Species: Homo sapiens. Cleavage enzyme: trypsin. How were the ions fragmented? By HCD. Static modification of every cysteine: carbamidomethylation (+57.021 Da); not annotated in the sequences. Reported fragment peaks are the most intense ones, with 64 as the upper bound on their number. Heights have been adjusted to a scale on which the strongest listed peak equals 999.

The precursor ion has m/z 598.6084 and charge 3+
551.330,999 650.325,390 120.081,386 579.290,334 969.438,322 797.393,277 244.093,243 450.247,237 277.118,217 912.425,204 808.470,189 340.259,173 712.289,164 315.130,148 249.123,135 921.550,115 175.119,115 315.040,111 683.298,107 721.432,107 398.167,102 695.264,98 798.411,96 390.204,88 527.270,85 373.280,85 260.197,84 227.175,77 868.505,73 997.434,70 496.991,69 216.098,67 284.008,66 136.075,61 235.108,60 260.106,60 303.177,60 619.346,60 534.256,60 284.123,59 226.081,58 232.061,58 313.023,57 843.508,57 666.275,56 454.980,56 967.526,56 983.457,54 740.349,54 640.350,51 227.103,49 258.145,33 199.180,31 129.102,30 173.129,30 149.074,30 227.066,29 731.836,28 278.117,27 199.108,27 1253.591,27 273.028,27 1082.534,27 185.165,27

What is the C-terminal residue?
Arginine (R).

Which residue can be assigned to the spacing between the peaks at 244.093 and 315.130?
The two peaks differ by 71.037; this matches alanine (A), residue mass 71.037.

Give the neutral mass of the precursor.
1792.803 Da, calculated as (m/z − 1.00728) × 3.

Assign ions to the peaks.
imm. F (120.081), y1 (175.119), internal PE-CO (199.108), a2 (216.098), b2-H2O (226.081), b2-NH3 (227.066), internal PE (227.103), b2 (244.093), internal EF-CO (249.123), internal EF (277.118), internal PEG (284.123), y2 (303.177), b3 (315.130), internal PEGN (398.167), y3 (450.247), y4 (579.290), y5 (650.325), y12-NH3++ (683.298), b7-NH3 (695.264), b7 (712.289), y13-NH3++ (731.836), y13++ (740.349), y6 (797.393), y7 (912.425), y8 (969.438), b10 (997.434), y9 (1082.534), y11 (1253.591)

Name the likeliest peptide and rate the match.
NEAPEGNLGDFAEFQR (99%)

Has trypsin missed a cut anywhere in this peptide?
None.

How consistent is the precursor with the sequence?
+1.0 ppm, based on a calculated m/z of 598.6078.

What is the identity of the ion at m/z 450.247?
You are looking at y3 at m/z 450.247, which corresponds to the last 3 residues (FQR), charge 1+.

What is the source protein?
General transcription factor 3C polypeptide 4 (GTF3C4, Q9UKN8), residues 226 to 241.